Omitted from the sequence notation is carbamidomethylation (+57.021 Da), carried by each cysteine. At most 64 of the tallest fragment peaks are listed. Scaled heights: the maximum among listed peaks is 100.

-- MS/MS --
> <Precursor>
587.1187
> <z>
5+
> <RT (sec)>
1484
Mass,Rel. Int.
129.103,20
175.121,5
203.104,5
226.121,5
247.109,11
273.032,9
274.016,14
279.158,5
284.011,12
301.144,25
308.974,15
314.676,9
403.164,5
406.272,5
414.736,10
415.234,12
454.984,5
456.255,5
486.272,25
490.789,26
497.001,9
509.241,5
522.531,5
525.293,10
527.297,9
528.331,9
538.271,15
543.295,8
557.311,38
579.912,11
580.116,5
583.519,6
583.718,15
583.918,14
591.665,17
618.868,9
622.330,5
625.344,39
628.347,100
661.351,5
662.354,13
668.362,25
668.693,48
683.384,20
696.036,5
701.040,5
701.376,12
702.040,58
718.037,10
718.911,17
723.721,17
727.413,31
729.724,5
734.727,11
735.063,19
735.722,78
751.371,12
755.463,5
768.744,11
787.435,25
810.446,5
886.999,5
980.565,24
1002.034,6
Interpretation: KSGAAAAAVTTETAQHAQ(+0.98)GAKPQVQPQKR
Estimated confidence: very strong
Other possibilities: none close
Modified residues: deamidation on Q18 | Explained intensity: 70% | Bond coverage: 17 of 28 | Protein's organism: Homo sapiens | Order not fixed by the main ion series: K1-A5, A14-Q15, G19-K21, P22-Q23, V24-Q25, P26-K28
Marked peaks: 175.121 = y(1) | 203.104 = int TT | 226.121 = int PQ | 279.158 = b(7)++ | 314.676 = b(8)++ | 414.736 = b(10)++ | 415.234 = b(5) | 456.255 = b(11)-H2O++ | 486.272 = b(6) | 490.789 = y(8)++ | 525.293 = y(14)+++ | 528.331 = y(4) | 557.311 = b(7) | 583.519 = prec-H2O^5 | 583.718 = prec-NH3^5 | 583.918 = prec-NH3^5 isotope | 591.665 = y(16)+++ | 618.868 = y(11)++ | 625.344 = y(17)+++ | 628.347 = b(8) | 668.362 = y(18)+++ | 668.693 = y(18)+++ isotope | 683.384 = y(12)++ | 702.040 = y(19)+++ | 718.911 = y(13)++ | 727.413 = b(9) | 735.722 = y(20)+++ | 755.463 = y(6) | 768.744 = y(21)+++ | 787.435 = y(14)++ | 810.446 = b(10)-H2O | 886.999 = y(16)++ | 980.565 = y(8) | 1002.034 = y(18)++

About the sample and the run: The sample material stems from Homo sapiens. Fragmentation method: HCD.